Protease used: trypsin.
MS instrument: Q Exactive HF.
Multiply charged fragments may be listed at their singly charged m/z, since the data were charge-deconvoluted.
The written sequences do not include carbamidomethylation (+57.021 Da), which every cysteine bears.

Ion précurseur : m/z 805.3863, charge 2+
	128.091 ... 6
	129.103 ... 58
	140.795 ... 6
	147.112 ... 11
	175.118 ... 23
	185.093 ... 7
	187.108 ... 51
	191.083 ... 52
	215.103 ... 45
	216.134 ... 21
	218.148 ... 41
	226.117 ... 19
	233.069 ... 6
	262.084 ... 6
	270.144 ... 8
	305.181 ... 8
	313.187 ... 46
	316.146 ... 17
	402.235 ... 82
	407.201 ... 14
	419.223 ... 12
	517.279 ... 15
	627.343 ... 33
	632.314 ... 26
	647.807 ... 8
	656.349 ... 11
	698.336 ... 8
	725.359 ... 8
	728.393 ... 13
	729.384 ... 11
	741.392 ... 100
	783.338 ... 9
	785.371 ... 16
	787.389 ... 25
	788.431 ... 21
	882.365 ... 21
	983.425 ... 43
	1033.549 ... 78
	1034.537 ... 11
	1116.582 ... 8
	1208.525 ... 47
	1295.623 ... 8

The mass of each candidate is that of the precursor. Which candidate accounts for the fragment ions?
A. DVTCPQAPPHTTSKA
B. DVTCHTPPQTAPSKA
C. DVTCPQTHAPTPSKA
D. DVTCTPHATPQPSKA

(D)
Totals of matched b and y ions: 7 for A, 8 for B, 8 for C and 14 for D.

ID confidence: 99%
Fragment assignments: 185.093 = int(PS), 187.108 = a_2, 215.103 = b_2, 216.134 = int(SK), 218.148 = y_2, 226.117 = int(PQ), 262.084 = int(TC), 270.144 = int(ATP), 305.181 = y_3, 313.187 = int(PSK), 316.146 = b_3, 402.235 = y_4, 407.201 = int(TPHA), 517.279 = y_10^2, 627.343 = y_6, 632.314 = int(PHATPQ), 647.807 = y_12^2, 698.336 = y_13^2, 728.393 = y_7, 882.365 = b_8, 983.425 = b_9, 1033.549 = y_10, 1116.582 = y_11-18, 1208.525 = b_11